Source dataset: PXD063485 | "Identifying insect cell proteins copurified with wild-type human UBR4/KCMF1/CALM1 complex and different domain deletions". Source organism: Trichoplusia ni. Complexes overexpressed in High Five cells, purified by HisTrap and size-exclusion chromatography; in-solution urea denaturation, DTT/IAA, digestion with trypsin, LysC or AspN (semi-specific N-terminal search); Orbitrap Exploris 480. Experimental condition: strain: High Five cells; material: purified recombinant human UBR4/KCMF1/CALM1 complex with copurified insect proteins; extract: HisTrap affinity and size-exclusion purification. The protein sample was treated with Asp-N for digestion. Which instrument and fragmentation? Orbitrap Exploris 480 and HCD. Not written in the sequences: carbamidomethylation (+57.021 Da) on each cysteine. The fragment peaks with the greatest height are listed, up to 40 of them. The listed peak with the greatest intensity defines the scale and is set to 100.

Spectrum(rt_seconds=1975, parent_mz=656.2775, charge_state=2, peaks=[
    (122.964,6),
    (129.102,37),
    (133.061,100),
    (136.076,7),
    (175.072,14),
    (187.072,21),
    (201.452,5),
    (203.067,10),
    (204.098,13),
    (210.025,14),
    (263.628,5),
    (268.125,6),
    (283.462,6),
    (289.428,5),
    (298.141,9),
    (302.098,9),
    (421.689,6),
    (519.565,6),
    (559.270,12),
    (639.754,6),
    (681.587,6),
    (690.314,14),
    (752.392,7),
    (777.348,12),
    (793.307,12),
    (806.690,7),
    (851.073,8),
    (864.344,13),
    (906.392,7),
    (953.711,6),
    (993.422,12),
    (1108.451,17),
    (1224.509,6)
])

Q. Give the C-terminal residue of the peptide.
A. Asparagine, symbol N.

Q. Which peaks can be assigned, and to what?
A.
mz,ion
133.061,y1
175.072,a2
187.072,y2-NH3
203.067,b2
204.098,y2
298.141,b3-H2O
302.098,y3-NH3
559.270,b5
690.314,b6
777.348,b7
993.422,b9
1108.451,b10

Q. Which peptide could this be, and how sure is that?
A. DSIKDMSTDDAN
Probability correct: 90%

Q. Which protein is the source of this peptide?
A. Kinesin-like protein KIF20B isoform X1 (LOC113499871, A0A7E5W7P1), residues 744 to 755.

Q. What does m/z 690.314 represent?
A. The annotation at m/z 690.314 is b6, which stands for the first 6 residues (DSIKDM), charge 1+.

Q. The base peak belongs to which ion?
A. The peak at m/z 133.061 is assigned to y1, which represents the last residue (N), charge 1+.

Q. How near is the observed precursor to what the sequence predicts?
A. The m/z should be 656.2721 in theory, so the error is +8.2 ppm.